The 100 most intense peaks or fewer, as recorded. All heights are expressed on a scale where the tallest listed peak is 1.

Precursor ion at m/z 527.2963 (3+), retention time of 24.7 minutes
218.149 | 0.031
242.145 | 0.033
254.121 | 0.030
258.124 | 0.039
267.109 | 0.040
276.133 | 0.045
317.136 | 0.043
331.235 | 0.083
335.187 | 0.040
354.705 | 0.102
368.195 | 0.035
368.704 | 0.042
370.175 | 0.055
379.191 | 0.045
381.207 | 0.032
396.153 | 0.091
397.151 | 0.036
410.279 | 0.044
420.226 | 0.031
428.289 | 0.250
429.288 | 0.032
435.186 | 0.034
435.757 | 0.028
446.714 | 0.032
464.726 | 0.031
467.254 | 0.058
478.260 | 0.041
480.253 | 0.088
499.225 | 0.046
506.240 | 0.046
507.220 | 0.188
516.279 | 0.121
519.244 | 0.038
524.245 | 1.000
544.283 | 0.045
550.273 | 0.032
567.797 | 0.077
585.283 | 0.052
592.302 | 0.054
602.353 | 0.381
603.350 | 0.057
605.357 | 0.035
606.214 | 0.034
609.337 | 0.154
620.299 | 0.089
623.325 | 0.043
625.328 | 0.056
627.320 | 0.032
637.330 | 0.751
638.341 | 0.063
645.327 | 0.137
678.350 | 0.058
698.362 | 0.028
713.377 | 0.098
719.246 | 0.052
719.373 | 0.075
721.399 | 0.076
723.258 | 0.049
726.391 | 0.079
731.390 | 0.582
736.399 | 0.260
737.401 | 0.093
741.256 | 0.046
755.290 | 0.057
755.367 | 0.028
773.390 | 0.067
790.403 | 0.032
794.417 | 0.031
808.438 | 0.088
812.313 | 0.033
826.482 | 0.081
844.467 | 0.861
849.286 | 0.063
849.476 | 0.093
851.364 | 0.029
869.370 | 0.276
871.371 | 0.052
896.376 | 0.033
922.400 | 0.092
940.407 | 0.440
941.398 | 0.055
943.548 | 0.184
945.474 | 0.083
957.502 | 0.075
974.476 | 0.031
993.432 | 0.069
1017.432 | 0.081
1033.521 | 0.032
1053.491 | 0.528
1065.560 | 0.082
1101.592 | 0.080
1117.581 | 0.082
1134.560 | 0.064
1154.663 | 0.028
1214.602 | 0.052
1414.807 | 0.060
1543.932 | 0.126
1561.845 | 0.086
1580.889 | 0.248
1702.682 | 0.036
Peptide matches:
- KEEHIVLESSPLAK (prob. 0.99)
Calculated monoisotopic mass: 1578.8617 Da; Precursor error: +3.4 ppm; Intensity explained: 54%; Bond coverage: 10 of 13; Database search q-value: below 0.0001; Observed mass: 1578.867 Da
Peak assignments: 218.15 [y2] | 267.11 [EH internal] | 331.24 [y3] | 368.70 [b6++] | 396.15 [EEH internal] | 410.28 [y4-H2O] | 428.29 [y4] | 429.29 [y4 isotope] | 506.24 [b4-H2O] | 507.22 [b4-NH3] | 524.25 [b4] | 567.80 [b10-H2O++] | 602.35 [y6] | 609.34 [a5] | 620.30 [b5-NH3] | 625.33 [b11++] | 637.33 [b5] | 713.38 [y7-H2O] | 719.37 [b6-NH3] | 726.39 [y13++] | 731.39 [y7] | 736.40 [b6] | 737.40 [b6 isotope] | 826.48 [y8-H2O] | 844.47 [y8] | 849.48 [b7] | 943.55 [y9] | 1065.56 [b9] | 1134.56 [b10-H2O]

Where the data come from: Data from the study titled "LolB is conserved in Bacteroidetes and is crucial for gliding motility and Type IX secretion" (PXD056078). Sample source (organism): Flavobacterium johnsoniae. Digestion protease: trypsin. The instrument was timsTOF Pro.